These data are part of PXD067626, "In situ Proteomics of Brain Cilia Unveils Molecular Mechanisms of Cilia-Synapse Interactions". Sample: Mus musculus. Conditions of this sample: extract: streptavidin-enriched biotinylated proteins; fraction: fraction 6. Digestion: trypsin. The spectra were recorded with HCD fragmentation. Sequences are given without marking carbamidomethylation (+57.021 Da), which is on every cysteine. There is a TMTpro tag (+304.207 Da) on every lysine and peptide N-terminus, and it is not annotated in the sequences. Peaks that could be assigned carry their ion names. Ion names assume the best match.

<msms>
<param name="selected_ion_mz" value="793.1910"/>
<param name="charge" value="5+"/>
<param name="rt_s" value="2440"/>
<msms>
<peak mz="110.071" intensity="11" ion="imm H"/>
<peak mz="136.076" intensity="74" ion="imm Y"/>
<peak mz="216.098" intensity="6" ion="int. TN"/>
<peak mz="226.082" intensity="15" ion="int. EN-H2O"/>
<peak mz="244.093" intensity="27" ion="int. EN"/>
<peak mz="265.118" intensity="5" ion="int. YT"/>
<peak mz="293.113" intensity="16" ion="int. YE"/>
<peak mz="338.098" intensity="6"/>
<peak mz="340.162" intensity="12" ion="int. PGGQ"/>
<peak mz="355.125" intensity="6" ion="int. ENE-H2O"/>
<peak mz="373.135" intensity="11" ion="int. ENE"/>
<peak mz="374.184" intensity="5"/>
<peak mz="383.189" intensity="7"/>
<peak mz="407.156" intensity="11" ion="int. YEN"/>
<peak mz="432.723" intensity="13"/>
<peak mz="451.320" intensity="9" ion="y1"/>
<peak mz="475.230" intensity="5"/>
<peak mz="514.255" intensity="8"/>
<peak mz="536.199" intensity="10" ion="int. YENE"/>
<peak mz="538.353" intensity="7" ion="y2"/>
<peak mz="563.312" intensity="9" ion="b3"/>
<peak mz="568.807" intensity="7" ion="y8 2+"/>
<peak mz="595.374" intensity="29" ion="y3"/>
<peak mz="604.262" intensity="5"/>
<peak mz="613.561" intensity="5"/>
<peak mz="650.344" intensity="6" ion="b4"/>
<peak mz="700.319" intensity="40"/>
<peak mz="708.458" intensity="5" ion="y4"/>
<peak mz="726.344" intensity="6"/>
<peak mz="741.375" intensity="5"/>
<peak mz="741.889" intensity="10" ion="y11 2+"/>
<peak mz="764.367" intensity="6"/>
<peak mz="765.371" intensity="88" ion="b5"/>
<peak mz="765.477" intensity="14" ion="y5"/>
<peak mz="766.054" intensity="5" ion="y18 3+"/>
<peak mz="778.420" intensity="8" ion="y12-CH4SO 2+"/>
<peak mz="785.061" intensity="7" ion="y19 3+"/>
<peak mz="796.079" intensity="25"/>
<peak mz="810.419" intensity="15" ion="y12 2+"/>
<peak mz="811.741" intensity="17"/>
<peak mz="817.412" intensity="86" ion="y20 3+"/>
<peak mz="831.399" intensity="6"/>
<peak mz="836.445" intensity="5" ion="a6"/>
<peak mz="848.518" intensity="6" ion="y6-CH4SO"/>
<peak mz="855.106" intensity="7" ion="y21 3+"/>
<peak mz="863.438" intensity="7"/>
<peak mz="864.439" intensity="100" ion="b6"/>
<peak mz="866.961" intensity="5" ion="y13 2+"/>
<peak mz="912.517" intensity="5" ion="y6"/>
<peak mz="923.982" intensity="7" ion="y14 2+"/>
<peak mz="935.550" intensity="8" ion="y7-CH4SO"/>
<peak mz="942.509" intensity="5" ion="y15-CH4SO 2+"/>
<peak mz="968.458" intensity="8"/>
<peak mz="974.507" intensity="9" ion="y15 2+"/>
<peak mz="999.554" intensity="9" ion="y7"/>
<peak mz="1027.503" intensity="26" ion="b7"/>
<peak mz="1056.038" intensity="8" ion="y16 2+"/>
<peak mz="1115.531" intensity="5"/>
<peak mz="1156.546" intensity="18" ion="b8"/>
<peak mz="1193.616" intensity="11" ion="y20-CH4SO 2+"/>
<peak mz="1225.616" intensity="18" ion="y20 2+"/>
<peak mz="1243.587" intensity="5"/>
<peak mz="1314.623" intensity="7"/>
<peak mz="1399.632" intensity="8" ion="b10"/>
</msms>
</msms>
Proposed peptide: SGNSDVYENEIPGGQYTNLHFQAHSM[Oxidation]GLGSK
ID confidence: 0.99
Error: -0.3 ppm
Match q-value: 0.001
Stretches of unproven order: S1-N3, N9-E10, G14-Q15, F21-A23